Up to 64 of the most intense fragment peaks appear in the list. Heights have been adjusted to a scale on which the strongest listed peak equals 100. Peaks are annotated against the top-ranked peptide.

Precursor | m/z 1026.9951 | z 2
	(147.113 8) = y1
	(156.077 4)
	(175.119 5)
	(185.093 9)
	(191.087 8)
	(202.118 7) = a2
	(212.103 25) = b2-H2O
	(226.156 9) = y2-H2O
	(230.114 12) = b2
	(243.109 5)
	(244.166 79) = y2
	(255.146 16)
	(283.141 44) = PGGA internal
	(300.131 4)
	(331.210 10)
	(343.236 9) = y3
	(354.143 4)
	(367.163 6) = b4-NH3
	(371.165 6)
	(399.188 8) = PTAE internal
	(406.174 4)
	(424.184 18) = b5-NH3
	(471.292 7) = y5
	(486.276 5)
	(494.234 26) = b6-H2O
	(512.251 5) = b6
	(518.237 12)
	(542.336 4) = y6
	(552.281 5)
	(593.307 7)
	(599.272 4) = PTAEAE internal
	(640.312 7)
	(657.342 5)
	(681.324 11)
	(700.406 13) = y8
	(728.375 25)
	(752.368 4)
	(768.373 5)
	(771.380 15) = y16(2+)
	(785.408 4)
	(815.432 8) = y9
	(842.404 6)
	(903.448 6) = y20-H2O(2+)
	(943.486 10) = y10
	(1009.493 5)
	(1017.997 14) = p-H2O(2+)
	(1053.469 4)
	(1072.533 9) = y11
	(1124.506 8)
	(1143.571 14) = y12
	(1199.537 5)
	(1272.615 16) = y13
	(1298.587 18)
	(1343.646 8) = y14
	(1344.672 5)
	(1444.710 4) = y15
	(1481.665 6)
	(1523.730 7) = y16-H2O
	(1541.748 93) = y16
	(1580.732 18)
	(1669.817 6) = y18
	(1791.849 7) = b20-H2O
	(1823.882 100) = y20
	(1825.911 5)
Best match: QTPGGAPTAEAEQDGTAGAVPK
Confidence: 0.99
Error: -0.2 ppm; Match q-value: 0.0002; Measured neutral mass: 2051.976 Da; Order not fixed by the main ion series: Q1-T2, P3-G4, G5-A6, G15-T16, G18-A19

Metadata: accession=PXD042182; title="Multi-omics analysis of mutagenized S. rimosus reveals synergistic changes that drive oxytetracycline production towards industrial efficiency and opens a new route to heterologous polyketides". Origin (species): Streptomyces rimosus subsp. rimosus. Recorded for this sample: material: cells. The protease used was trypsin. MS/MS acquired on Q Exactive HF. Multiply charged fragments may be listed at their singly charged m/z, since the data were charge-deconvoluted.